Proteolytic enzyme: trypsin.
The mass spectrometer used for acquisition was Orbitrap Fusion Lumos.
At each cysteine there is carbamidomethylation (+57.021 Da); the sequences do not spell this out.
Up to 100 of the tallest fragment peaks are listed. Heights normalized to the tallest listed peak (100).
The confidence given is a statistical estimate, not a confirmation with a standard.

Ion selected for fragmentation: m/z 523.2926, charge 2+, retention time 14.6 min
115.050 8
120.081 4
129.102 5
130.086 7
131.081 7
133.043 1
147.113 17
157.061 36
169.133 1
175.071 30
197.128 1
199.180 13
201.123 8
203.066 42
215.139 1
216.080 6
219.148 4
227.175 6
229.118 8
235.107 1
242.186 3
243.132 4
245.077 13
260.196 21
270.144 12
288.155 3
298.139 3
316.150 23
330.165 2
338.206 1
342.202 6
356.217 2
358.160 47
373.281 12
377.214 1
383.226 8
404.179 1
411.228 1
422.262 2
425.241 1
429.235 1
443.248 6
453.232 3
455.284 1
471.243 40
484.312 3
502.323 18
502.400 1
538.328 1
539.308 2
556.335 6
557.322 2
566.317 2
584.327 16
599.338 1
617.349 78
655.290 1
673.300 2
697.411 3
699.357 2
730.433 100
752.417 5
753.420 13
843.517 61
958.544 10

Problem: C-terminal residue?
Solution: K (lysine).

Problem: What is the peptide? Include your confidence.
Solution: {"SDLLDELIK": "99%"}

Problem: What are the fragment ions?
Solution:
y1+	147.113
y2+	260.196
y3+	373.281
y4+	502.323
y5+	617.349
y6+	730.433
y7+	843.517
y7++	422.262
y8+	958.544
b2+	203.066
b3+	316.150
b4+	429.235
b6+	673.300
y1-H2O+	129.102
y1-NH3+	130.086
y2-H2O+	242.186
y4-H2O+	484.312
y5-H2O+	599.338
b3-H2O+	298.139
b6-H2O+	655.290
a2+	175.071
a3+	288.155
internal LL-CO	199.180
internal DL-CO	201.123
internal EL-CO	215.139
internal LL	227.175
internal DL	229.118
internal EL	243.132
internal DE	245.077
internal ELI-H2O	338.206
internal DLL	342.202
internal ELI	356.217
internal LDE	358.160
internal LLDE	471.243